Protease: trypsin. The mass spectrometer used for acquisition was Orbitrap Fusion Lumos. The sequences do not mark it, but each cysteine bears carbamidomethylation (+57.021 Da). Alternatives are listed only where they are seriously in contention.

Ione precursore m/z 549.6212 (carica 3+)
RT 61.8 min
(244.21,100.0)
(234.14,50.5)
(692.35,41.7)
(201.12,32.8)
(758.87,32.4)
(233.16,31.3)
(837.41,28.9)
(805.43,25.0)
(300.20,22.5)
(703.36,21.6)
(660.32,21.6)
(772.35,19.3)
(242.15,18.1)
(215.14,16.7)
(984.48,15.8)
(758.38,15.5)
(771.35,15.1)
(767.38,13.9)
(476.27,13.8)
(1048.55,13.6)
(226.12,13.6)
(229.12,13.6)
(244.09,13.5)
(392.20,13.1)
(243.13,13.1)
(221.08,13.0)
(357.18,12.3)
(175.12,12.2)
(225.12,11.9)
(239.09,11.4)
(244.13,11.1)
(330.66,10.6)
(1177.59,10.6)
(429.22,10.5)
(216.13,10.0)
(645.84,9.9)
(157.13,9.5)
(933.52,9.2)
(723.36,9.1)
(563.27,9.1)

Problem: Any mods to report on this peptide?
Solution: No, nothing to report.

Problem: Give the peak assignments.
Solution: 234.14 (y2 +SK) | 476.27 (y4 +LE) | 692.35 (y6 +SE) | 805.43 (y7 +I) | 933.52 (y8 +K) | 1048.55 (y9 +D) | 1177.59 (y10 +E) | 645.84 (y11(2+) +L) | 703.36 (y12(2+) +D) | 767.38 (y13(2+) +Q) | 242.15 (b2 +IQ) | 357.18 (b3 +D) | 216.13 (y2-18) | 758.38 (y13-18(2+)) | 758.87 (y13-17(2+)) | 225.12 (b2-17)

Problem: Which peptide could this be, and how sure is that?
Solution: IQDLEDKISELESK (99%)

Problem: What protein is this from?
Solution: Myosin heavy chain (EHI_110180, C4LU72), residues 917 to 930.

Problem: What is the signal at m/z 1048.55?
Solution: The signal at m/z 1048.55 is annotated y9: the last 9 residues (DKISELESK), charge 1+.

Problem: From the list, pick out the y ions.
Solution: y2, y4, y6, y7, y8, y9, y10, y11, y12 and y13.